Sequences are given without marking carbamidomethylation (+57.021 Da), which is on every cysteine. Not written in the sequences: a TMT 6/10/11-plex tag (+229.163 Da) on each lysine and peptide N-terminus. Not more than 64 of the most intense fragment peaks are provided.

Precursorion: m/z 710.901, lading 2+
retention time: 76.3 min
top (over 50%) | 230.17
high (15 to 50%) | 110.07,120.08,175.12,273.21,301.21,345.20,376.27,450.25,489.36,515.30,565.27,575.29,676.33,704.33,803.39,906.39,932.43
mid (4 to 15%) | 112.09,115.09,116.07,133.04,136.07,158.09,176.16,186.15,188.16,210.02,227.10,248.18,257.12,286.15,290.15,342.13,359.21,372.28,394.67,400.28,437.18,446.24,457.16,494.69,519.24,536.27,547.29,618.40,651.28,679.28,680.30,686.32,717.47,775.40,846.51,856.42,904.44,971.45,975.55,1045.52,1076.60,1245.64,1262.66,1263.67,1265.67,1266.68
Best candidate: DTEEVELK, 99%
Mods: only the fixed ones
Elemental formula: C56[13C]8H107N11[15N]2O22
Calculated monoisotopic mass: 1419.7863 Da
Bonds covered: 7 of 7
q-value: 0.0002
Source protein: Translocation protein SEC63 homolog (SEC63, Q9UGP8)
Neutral mass: 1419.787 Da
Order not fixed by the main ion series: none
Ions assigned:
tag ion	230.17
b1	345.20
y1	376.27
b2	446.24
y2	489.36
a3	547.29
b3	575.29
y3	618.40
a4	676.33
b4-H2O	686.32
b4	704.33
y4	717.47
a5	775.40
b5	803.39
y5	846.51
a6	904.44
b6	932.43
y6	975.55
b7	1045.52
y7	1076.60
Likely co-fragmented peptide: AVDPEDDFQR, charge 2, m/z 710.85; its peaks: y1 175.12, b2 400.28, y3 450.25, b3 515.30, y4 565.27, y5 680.30, b6 856.42, y7 906.39, b7 971.45

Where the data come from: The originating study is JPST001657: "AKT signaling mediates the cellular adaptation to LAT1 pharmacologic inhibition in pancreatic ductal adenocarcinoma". organism=Homo sapiens. Sample conditions: strain: MIA PaCa-2; material: cells. Protease for the digest: trypsin. Measured on Q Exactive.